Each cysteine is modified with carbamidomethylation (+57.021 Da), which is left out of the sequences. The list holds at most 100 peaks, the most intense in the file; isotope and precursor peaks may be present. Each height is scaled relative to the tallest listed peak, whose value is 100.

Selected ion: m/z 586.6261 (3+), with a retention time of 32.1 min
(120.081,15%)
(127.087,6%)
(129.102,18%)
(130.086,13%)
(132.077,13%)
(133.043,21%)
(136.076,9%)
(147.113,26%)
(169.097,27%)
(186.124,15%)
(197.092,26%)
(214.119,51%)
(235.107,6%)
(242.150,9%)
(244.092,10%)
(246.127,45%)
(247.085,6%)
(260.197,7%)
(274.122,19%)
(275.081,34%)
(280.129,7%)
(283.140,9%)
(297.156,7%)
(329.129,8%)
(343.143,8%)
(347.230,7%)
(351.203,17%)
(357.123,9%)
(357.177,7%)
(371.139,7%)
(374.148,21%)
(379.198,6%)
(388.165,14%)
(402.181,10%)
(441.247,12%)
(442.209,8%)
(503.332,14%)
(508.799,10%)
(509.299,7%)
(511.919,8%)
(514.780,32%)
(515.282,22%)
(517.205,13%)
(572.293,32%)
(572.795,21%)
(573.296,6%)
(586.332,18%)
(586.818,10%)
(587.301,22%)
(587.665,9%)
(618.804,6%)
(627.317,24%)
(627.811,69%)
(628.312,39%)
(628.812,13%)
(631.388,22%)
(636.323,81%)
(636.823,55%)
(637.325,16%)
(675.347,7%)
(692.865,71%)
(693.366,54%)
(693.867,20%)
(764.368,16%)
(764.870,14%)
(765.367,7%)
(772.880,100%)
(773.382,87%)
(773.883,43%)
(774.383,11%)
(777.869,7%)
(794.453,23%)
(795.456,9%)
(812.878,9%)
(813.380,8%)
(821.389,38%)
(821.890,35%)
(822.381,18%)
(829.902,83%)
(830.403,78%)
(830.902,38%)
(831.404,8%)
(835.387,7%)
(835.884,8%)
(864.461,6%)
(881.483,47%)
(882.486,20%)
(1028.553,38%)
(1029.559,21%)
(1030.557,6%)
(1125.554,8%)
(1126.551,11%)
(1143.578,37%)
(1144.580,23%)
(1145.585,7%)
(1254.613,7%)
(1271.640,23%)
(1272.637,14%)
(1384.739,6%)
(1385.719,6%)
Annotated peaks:
ion	m/z
y1	147.113
y2	260.197
y3	347.230
y4	503.332
y5	631.388
y6	794.453
y7	881.483
y7 2+	441.247
y8	1028.553
y8 2+	514.780
y9	1143.578
y9 2+	572.293
y10	1271.640
y10 2+	636.323
y11 2+	692.865
y12 2+	772.880
y13 2+	829.902
b2	214.119
b3	374.148
y1-H2O	129.102
y1-NH3	130.086
y7-NH3	864.461
y9-NH3	1126.551
y10-NH3	1254.613
y10-H2O 2+	627.317
y10-NH3 2+	627.811
y12-NH3 2+	764.368
y13-NH3 2+	821.389
b2-NH3	197.092
b3-NH3	357.123
a2	186.124
internal FS	235.107
internal LQ	242.150
internal QD	244.092
internal CL-CO	246.127
internal NC-CO	247.085
internal CL	274.122
internal NC	275.081
internal LQD	357.177
internal NCL	388.165
internal CLQ	402.181
internal CLQD	517.205
imm F	120.081
imm C(cam)	133.043
imm Y	136.076
y8 2+ M+1	515.282
y9 2+ M+1	572.795
y9 2+ M+2	573.296
y10-NH3 2+ M+1	628.312
y10-NH3 2+ M+2	628.812
y10 2+ M+1	636.823
y10 2+ M+2	637.325
y11 2+ M+1	693.366
y11 2+ M+2	693.867
y12-NH3 2+ M+1	764.870
y12-NH3 2+ M+2	765.367
y12 2+ M+1	773.382
y12 2+ M+2	773.883
y12 2+ M+3	774.383
y6 M+1	795.456
y13-NH3 2+ M+1	821.890
y13 2+ M+1	830.403
y13 2+ M+2	830.902
y13 2+ M+3	831.404
y7 M+1	882.486
y8 M+1	1029.559
y8 M+2	1030.557
y9 M+1	1144.580
y9 M+2	1145.585
y10 M+1	1272.637
Putative peptide: VNCLQDFSYQRSLK
Confidence: very strong, 99%
Mods: only the fixed ones
Formula: C76H120N22O24S
Monoisotopic mass: 1756.8567 Da
Mass error: -0.1 ppm
Matched intensity: 86%
Neutral mass: 1756.856 Da
Order not shown by the fragments: none

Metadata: Fragmentation mode: HCD. No biological sample was used; the peptides were synthesised.